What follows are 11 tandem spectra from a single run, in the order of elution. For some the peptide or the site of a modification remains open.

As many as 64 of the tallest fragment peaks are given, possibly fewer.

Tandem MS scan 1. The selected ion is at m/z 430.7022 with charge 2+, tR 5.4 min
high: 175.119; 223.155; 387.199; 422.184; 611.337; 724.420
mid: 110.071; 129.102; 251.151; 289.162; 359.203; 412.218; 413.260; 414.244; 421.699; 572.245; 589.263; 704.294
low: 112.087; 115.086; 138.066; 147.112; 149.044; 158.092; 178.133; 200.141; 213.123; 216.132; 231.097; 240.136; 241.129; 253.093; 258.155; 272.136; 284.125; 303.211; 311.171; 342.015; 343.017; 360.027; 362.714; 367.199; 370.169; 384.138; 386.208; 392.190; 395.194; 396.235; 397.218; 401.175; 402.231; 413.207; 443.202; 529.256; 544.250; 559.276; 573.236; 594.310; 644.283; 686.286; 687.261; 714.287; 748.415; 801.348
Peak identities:
112.087: immonium R-NH3
158.092: y1-NH3
175.119: y1
272.136: b2
289.162: y2
401.175: y3-NH3
421.699: precursor-H2O(2+)
422.184: precursor-NH3(2+)
443.202: b4
544.250: a5
572.245: b5
589.263: y5
686.286: b6
687.261: y6-NH3
704.294: y6
Hits:
#1 RDGNENR: confident, 98%

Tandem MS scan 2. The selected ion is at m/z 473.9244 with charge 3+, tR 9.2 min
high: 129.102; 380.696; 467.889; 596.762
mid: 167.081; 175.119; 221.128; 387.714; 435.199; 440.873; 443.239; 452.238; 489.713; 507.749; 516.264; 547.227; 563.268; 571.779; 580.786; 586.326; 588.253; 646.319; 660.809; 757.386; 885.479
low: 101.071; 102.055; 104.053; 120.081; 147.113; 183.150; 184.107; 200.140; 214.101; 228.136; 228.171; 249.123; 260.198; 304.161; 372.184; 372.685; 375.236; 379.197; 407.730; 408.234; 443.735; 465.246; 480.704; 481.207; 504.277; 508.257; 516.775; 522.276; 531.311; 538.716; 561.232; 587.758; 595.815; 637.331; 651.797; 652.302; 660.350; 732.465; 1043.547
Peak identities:
101.071: immonium Q
102.055: immonium E
120.081: immonium F
175.119: y1
304.161: y2
379.197: y6(2+)
443.239: y7(2+)
522.276: y9(2+)
595.815: y10(2+)
637.331: y11-H2O(2+)
757.386: y6
885.479: y7
1043.547: y9
Hits:
#1 KTFSAKPQEVER: fairly confident, 90%

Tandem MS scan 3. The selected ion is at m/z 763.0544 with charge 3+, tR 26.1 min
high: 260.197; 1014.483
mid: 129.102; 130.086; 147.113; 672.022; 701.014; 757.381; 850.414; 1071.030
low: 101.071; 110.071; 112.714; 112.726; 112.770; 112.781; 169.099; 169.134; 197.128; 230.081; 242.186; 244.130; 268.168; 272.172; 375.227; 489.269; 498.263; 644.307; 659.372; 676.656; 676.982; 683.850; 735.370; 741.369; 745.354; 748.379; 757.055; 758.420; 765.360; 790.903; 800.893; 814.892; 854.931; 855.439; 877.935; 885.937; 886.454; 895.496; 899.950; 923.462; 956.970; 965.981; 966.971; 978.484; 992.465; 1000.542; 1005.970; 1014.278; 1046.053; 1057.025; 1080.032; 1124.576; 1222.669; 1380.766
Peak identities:
101.071: immonium Q
129.102: y1-H2O
130.086: y1-NH3
147.113: y1
242.186: y2-H2O
260.197: y2
375.227: y3
489.269: y4
644.307: b11(2+)
659.372: y6
672.022: y17(3+)
757.055: precursor-H2O(3+)
757.381: precursor-NH3(3+)
765.360: b13(2+)
814.892: b14(2+)
850.414: b15(2+)
855.439: y15-NH3(2+)
899.950: b16(2+)
956.970: b17(2+)
1000.542: y9
1005.970: b18-NH3(2+)
1014.483: b18(2+)
1071.030: b19(2+)
Hits:
#1 TGDTWERVARDNQVAVNDLK: fairly confident, 90%

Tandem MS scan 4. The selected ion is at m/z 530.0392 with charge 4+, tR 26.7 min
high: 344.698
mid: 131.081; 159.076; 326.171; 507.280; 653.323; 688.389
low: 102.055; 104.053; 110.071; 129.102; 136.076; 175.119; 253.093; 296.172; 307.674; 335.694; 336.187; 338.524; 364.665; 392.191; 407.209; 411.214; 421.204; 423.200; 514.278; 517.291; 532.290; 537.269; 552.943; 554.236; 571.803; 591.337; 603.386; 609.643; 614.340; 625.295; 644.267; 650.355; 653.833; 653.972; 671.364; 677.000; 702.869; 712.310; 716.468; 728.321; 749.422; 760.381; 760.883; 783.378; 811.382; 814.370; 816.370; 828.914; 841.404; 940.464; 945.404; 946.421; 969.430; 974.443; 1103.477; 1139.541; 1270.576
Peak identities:
129.102: y1-H2O
136.076: immonium Y
603.386: y5
716.468: y6
1270.576: b13-H2O
Hits:
#1 LNSAGRDPGAAYDLLIQSKK: tentative, 60%
Apparently also in the isolation window: SAMGLHDVYEPLDPPYRR (4+), giving b2 159.076, y1 175.119, y4 591.337, y5 688.389, b7 712.310, b8 811.382, b9 974.443, b10 1103.477

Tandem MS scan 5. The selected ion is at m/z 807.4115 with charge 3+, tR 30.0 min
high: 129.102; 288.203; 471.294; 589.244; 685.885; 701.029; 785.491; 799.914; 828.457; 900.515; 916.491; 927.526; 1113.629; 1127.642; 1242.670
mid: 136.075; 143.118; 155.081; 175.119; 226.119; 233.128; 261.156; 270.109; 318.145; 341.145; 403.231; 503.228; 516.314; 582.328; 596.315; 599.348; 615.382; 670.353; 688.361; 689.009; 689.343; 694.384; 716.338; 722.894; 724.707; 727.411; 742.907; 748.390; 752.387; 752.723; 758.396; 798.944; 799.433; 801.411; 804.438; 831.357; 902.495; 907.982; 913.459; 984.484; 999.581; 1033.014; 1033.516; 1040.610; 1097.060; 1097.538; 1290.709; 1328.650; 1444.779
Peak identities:
589.244: y6
596.315: b5
801.411: precursor-H2O(3+)
804.438: b12(2+)
907.982: b14-NH3(2+)
916.491: b14(2+)
1097.060: y18(2+)
Hits:
#1 LNRPDLWRKWLESHPGDATE: tentative, 60%
Apparently also in the isolation window: AVGPYSLVTQQPLGGK (2+), giving y3 261.156, y5 471.294, y6 599.348, b7 688.361, y7 727.411, y8 828.457, y9 927.526, y10 1040.610, y11 1127.642, y12 1290.709, y14 1444.779

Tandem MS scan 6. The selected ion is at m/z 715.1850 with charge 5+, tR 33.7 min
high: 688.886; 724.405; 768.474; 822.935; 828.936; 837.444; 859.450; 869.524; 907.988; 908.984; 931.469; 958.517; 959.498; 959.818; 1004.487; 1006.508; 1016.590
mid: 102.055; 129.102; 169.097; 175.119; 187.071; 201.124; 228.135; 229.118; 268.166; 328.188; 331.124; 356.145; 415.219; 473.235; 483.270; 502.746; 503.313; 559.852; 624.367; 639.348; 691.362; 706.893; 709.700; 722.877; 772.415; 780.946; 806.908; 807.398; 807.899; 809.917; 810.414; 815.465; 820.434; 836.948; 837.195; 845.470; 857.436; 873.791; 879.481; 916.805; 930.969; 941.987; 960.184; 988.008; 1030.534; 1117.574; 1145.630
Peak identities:
102.055: immonium E
175.119: y1
228.135: b2
356.145: internal PEE
483.270: y12(3+)
624.367: y10(2+)
639.348: y16(3+)
688.886: y11(2+)
724.405: y12(2+)
780.946: y13(2+)
820.434: b14-NH3(2+)
828.936: b14(2+)
836.948: y14-NH3(2+)
837.444: y14-NH3(2+) 13C
845.470: y14(2+)
873.791: y22(3+)
916.805: y23(3+)
941.987: b16(2+)
958.517: y16(2+)
959.498: y24(3+)
1006.508: b17(2+)
Hits:
#1 VQKQLVQEYGREPTPEEIAEEIHLPVERVR: fairly confident, 90%

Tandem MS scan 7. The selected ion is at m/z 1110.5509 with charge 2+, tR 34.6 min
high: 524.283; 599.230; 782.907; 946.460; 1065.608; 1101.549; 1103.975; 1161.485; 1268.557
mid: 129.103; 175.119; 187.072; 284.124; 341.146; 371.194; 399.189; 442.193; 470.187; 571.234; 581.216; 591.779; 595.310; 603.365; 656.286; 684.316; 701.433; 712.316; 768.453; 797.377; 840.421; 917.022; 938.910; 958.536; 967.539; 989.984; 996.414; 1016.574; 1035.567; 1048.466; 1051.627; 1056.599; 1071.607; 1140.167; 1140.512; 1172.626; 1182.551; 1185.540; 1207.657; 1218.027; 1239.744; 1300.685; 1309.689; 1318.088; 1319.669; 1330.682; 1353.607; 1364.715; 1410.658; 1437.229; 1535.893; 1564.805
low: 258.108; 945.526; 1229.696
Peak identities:
175.119: y1
603.365: y5
656.286: b7
782.907: y14(2+)
840.421: y15(2+)
946.460: y17(2+)
989.984: y18(2+)
1035.567: y9
1048.466: b11
1101.549: precursor-H2O(2+)
1172.626: y10
1185.540: b12
1309.689: y11
1564.805: y14
Hits:
#1 AGLSPDDGPTHHGLFDIAMIR: fairly confident, 90%

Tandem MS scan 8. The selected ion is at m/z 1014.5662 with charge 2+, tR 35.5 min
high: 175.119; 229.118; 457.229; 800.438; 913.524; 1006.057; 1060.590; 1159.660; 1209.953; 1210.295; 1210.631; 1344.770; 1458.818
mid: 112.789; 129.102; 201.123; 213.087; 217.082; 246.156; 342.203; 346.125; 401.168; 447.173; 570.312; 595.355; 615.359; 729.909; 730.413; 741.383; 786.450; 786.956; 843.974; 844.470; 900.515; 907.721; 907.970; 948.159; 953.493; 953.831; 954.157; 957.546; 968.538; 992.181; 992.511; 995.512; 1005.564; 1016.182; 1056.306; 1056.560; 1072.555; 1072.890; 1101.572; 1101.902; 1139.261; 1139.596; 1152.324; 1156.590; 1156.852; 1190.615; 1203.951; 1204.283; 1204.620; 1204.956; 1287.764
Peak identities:
175.119: y1
201.123: a2
229.118: b2
246.156: y2
342.203: b3
457.229: b4
570.312: b5
615.359: y6
729.909: y14(2+)
730.413: y14(2+) 13C
741.383: b7
786.450: y15(2+)
786.956: y15(2+) 13C
800.438: y8
843.974: y16(2+)
844.470: y16(2+) 13C
900.515: y17(2+)
913.524: y9
968.538: b9
1005.564: precursor-H2O(2+)
1006.057: precursor-NH3(2+)
1060.590: y10
1159.660: y11
1287.764: y12
1344.770: y13
1458.818: y14
Hits:
#1 DLLDINGKVFIGQGQAIAR: confident, 99%

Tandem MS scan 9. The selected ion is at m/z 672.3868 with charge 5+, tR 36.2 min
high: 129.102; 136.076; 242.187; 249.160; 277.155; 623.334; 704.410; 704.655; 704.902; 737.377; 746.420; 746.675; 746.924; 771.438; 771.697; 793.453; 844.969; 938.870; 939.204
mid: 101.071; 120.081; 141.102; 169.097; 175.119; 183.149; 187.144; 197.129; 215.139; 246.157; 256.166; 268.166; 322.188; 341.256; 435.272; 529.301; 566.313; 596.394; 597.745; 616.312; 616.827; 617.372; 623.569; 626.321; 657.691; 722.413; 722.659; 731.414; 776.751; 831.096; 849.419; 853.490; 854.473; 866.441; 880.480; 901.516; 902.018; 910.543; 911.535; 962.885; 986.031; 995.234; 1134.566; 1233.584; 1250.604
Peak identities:
120.081: immonium F
136.076: immonium Y
175.119: y1
249.160: a2
277.155: b2
596.394: y5
844.969: y14(2+)
901.516: b8
938.870: y24(3+)
939.204: y24(3+) 13C
Hits:
#1 LYVPAPFLKKGENVIDILDLHEKEPKPVR: tentative, 60%
Apparently also in the isolation window: LKVPTLEGAATIKLPEGTQNGMIFR (4+), giving b2 242.187, y2 322.188, b3 341.256, y3 435.272, y4 566.313, y5 623.334, y6 737.377

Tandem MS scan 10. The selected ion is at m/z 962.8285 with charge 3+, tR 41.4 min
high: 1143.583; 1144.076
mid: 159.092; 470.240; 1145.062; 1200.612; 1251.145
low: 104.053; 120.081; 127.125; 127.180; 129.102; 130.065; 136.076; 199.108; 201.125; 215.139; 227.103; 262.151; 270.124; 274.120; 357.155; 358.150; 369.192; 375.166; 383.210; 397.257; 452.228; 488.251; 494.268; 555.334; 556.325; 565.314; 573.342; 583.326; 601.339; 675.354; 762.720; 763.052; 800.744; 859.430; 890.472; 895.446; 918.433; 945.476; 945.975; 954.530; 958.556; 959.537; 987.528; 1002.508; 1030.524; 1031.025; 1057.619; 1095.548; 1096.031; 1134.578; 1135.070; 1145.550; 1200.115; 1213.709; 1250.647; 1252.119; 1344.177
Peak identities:
159.092: immonium W
201.125: b2
262.151: y2
357.155: internal SWT-H2O
369.192: b3-H2O
375.166: internal SWT
470.240: b4-H2O
488.251: b4
573.342: a5
583.326: b5-H2O
601.339: b5
675.354: y6
859.430: y16(2+)
945.476: y18(2+)
945.975: y18(2+) 13C
1030.524: y20(2+)
1031.025: y20(2+) 13C
1134.578: y22-H2O(2+)
1135.070: y22-NH3(2+)
1143.583: y22(2+)
1200.115: y23(2+)
1200.612: y11-NH3
1250.647: y24(2+)
Hits:
#1 LSWTLPEGITATVEGNQLSVDRAGESR: fairly confident, 90%

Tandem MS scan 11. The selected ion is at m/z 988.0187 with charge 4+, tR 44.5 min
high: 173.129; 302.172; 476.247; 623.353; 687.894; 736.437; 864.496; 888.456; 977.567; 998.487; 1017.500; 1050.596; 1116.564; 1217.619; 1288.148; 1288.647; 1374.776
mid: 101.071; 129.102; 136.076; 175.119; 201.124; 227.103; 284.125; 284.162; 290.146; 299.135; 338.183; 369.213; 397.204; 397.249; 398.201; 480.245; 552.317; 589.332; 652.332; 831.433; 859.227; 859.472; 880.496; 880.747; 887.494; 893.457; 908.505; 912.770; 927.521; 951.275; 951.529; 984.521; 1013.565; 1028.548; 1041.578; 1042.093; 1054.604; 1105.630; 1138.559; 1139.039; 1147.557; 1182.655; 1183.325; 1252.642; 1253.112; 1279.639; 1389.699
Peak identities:
101.071: immonium Q
136.076: immonium Y
175.119: y1
299.135: internal PNS
338.183: y2
369.213: internal SPLA
552.317: y4
623.353: y5
687.894: y12(2+)
736.437: y6
864.496: y7
998.487: b17(2+)
1105.630: y9
1138.559: b20-H2O(2+)
1139.039: b20-NH3(2+)
1147.557: b20(2+)
1279.639: b23-NH3(2+)
1288.148: b23(2+)
1288.647: b23(2+) 13C
1374.776: y12
Hits:
#1 GRMKEAIEAYQNLVDNYPNSPLAPTAQLQIATLYR: fairly confident, 90%

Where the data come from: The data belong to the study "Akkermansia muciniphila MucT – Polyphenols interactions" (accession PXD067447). Origin (species): Akkermansia muciniphila ATCC BAA-835. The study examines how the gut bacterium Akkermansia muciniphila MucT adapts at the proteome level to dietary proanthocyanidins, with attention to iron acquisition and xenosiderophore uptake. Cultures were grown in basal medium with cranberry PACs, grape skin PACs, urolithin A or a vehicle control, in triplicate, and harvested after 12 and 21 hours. Experimental condition: strain: MucT (ATCC BAA-835); material: cells; medium: basal medium; treatment: vehicle control; time: 12 h. Digestion was done with trypsin. Run on Orbitrap Exploris 480, fragmented with HCD.